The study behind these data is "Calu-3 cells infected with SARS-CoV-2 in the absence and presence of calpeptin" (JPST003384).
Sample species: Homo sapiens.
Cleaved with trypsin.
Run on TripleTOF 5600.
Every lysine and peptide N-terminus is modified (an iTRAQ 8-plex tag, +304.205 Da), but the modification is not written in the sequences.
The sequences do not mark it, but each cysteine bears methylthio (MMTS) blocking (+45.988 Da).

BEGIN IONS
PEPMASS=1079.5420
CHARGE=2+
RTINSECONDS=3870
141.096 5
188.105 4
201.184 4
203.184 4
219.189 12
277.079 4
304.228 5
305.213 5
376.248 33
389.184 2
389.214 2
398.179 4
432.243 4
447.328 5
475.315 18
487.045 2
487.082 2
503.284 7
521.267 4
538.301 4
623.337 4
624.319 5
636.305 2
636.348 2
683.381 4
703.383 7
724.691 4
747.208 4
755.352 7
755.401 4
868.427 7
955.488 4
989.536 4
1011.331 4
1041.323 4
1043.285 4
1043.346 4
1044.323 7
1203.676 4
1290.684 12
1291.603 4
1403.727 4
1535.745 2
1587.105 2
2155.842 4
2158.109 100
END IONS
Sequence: AVCMLSNTTAIAEAWAR
ID confidence: 90%
Modifications: only the fixed ones | Elemental formula: C85[13C]7H152N25[15N]O27S3 | Backbone bonds with an ion: 7 of 16 | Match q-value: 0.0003 | Stretches of unproven order: N7-A14, W15-R17
Fragment assignments:
whole tag 305.213
b1 376.248
y3 432.243
a2 447.328
b2 475.315
b3 624.319
b4 755.352
b5 868.427
b6 955.488
y13 1403.727